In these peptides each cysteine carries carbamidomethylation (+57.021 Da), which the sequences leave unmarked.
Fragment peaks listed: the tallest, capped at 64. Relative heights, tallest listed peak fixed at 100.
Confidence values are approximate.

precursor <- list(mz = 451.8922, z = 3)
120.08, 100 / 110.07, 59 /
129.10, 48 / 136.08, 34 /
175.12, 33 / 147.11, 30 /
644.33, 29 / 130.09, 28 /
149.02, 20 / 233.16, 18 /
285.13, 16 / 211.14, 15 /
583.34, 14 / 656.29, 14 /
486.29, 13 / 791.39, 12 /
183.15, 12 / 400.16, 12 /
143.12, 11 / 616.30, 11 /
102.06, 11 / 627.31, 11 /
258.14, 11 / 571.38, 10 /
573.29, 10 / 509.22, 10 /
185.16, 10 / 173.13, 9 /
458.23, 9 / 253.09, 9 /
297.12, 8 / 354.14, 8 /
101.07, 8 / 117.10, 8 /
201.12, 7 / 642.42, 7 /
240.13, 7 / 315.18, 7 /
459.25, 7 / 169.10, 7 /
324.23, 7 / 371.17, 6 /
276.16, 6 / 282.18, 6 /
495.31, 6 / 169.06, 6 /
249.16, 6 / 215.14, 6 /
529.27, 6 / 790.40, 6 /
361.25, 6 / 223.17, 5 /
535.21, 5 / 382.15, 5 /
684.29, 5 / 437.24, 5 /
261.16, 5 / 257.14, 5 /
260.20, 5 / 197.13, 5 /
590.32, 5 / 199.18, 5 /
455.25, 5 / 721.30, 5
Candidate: FHDFHSPPLEK - almost certain
Calculated mass: 1352.6513 Da
Precursor mass error: +2.5 ppm
Bonds covered: 7 of 10
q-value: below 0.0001
Protein's organism: Schistosoma mansoni
Observed mass: 1352.655 Da
Stretches of unproven order: F1-H2, F4-H5, P8-L9
Peak labels: {"102.06": "immonium E", "110.07": "immonium H", "120.08": "immonium F", "129.10": "y1-18", "130.09": "y1-17", "147.11": "y1", "257.14": "a2", "258.14": "y2-18", "276.16": "y2", "285.13": "b2", "382.15": "b3-18", "400.16": "b3", "437.24": "int PPLE", "486.29": "y4", "583.34": "y5", "656.29": "a5", "684.29": "b5"}

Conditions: Derived from Schistosoma mansoni. Sample details: material: male posterior third (back end); time: adult, 45 days after mouse infection; sex: male. Proteins were cut into peptides with trypsin.